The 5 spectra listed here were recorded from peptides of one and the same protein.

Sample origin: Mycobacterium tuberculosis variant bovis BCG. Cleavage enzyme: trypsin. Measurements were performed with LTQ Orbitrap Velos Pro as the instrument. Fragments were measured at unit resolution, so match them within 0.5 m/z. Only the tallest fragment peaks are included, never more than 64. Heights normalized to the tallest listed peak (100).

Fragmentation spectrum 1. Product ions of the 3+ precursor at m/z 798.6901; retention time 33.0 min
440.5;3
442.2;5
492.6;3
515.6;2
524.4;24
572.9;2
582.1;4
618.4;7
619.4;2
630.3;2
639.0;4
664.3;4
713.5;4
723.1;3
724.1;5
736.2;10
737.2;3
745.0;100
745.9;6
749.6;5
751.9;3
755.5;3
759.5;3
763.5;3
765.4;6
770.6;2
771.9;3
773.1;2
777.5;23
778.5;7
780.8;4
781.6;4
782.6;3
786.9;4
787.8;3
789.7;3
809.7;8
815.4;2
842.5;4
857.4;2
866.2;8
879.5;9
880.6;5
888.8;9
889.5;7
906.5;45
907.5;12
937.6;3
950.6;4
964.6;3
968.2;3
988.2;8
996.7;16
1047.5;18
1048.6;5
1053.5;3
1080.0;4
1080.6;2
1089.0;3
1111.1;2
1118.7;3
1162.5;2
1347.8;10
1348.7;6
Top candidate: AM[Oxidation]AIGGFIEPDNDPANM[Oxidation]WQER
ID confidence: very strong
Marked peaks: 442.2 [b5-H2O], 524.4 [y8++], 618.4 [y4], 619.4 [y4 iso1], 639.0 [y10++], 664.3 [b7], 736.2 [y12-H2O++ or y12-NH3++], 745.0 [y12++], 759.5 [b8-H2O], 765.4 [y5], 777.5 [b8], 778.5 [b8 iso1], 815.4 [b16++], 879.5 [y6], 880.6 [y6 iso1], 888.8 [b17++], 906.5 [b9], 907.5 [b9 iso1], 950.6 [y7], 968.2 [y16++], 996.7 [y17++], 1047.5 [y8], 1048.6 [y8 iso1], 1118.7 [b11], 1162.5 [y9], 1347.8 [b13], 1348.7 [b13 iso1]

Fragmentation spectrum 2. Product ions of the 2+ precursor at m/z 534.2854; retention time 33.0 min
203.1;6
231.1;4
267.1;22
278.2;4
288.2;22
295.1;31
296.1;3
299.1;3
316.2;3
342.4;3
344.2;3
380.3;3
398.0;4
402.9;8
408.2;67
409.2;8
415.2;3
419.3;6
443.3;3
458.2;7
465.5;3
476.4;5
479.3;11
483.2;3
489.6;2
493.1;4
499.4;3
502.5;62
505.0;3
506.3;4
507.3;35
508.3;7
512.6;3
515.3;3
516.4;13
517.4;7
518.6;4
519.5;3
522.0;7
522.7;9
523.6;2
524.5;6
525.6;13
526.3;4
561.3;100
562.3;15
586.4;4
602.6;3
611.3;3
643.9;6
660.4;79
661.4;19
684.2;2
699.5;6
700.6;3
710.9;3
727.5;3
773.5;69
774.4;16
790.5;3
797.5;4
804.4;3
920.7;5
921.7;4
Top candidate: M[Oxidation]FLVPSVMK
ID confidence: very strong
Marked peaks: 267.1 [a2], 278.2 [y2], 295.1 [b2], 408.2 [b3], 409.2 [b3 iso1], 479.3 [a4], 507.3 [b4], 508.3 [b4 iso1], 525.6 [p-H2O++], 561.3 [y5], 562.3 [y5 iso1], 660.4 [y6], 661.4 [y6 iso1], 773.5 [y7], 774.4 [y7 iso1], 790.5 [b7]

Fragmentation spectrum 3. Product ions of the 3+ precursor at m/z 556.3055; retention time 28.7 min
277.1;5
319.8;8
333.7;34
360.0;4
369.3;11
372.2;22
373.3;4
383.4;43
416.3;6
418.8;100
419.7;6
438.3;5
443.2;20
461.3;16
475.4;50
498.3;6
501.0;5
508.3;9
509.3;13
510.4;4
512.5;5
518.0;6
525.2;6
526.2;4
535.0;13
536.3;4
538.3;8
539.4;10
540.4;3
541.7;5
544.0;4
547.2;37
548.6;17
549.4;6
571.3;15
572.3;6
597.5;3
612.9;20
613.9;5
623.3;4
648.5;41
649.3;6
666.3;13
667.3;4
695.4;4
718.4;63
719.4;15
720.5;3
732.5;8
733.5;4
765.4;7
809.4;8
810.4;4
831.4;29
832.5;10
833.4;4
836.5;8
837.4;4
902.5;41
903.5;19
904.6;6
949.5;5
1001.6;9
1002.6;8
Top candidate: DRSGHIVAIFQAPAGK
ID confidence: very strong
Marked peaks: 333.7 [b6++], 372.2 [y4], 373.3 [y4 iso1], 383.4 [b7++], 418.8 [b8++], 443.2 [y5], 475.4 [b9++], 525.2 [a5], 548.6 [b10++], 571.3 [y6], 572.3 [y6 iso1], 612.9 [b11++], 648.5 [b12++], 666.3 [b6], 667.3 [b6 iso1], 718.4 [y7], 719.4 [y7 iso1], 732.5 [b14++], 765.4 [b7], 831.4 [y8], 832.5 [y8 iso1], 836.5 [b8], 837.4 [b8 iso1], 902.5 [y9], 903.5 [y9 iso1], 949.5 [b9], 1001.6 [y10]

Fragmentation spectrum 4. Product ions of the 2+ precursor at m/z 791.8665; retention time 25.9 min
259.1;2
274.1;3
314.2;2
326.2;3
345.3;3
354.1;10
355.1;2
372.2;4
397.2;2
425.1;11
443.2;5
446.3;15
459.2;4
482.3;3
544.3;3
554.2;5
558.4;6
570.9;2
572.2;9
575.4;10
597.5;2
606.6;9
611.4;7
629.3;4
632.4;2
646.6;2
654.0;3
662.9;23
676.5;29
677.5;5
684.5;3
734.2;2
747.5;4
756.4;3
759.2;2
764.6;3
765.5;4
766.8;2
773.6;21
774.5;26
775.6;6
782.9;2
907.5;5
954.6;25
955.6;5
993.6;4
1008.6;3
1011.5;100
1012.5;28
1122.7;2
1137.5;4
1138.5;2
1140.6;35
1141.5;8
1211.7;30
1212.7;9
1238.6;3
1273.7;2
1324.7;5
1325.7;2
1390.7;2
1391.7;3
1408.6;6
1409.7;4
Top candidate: EEIAEGYDTETAVR
ID confidence: very strong
Marked peaks: 259.1 [b2], 274.1 [y2], 345.3 [y3], 354.1 [b3-H2O], 355.1 [b3-H2O iso1], 372.2 [b3], 425.1 [b4-H2O], 443.2 [b4], 446.3 [y4], 544.3 [a5], 554.2 [b5-H2O], 558.4 [y5-NH3], 570.9 [y10++], 572.2 [b5], 575.4 [y5], 606.6 [y11++], 611.4 [b6-H2O], 629.3 [b6], 662.9 [y12++], 676.5 [y6], 677.5 [y6 iso1], 774.5 [y7-NH3 or b7-H2O], 782.9 [p-H2O++], 907.5 [b8], 954.6 [y8], 955.6 [y8 iso1], 993.6 [y9-H2O], 1008.6 [b9], 1011.5 [y9], 1012.5 [y9 iso1], 1137.5 [b10], 1138.5 [b10 iso1], 1140.6 [y10], 1141.5 [y10 iso1], 1211.7 [y11], 1212.7 [y11 iso1], 1238.6 [b11], 1324.7 [y12], 1325.7 [y12 iso1], 1390.7 [b13-H2O], 1408.6 [b13], 1409.7 [b13 iso1]

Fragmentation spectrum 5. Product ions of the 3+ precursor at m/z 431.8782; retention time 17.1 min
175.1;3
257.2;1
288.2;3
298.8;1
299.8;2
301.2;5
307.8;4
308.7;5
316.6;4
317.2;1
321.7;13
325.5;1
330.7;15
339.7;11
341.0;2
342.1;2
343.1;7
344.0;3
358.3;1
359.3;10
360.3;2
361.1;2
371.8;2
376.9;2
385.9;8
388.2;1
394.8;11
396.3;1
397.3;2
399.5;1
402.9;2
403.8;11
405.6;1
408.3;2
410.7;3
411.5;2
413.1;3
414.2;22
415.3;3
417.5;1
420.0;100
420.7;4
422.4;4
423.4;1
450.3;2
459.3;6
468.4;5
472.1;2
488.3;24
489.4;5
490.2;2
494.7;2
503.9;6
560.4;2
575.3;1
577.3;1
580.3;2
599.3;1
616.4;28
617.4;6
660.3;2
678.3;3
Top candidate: ERGM[Oxidation]STQEAIR
ID confidence: very strong
Marked peaks: 175.1 [y1], 288.2 [y2], 308.7 [y5++], 330.7 [b6-H2O++], 339.7 [b6++], 359.3 [y3], 360.3 [y3 iso1], 394.8 [b7-H2O++], 402.9 [y7++], 403.8 [b7++], 468.4 [b8++], 488.3 [y4], 489.4 [y4 iso1], 503.9 [b9++], 616.4 [y5], 617.4 [y5 iso1], 678.3 [b6]

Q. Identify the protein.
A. Trehalose monomycolate exporter MmpL3 (mmpL3, P9WJV5).

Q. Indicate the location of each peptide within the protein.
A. DRSGHIVAIFQAPAGK (64-79), EEIAEGYDTETAVR (262-275), AMAIGGFIEPDNDPANMWQER (476-496), ERGMSTQEAIR (654-664), MFLVPSVMK (716-724).

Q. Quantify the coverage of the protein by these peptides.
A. Coverage = 71/944 residues = 8%.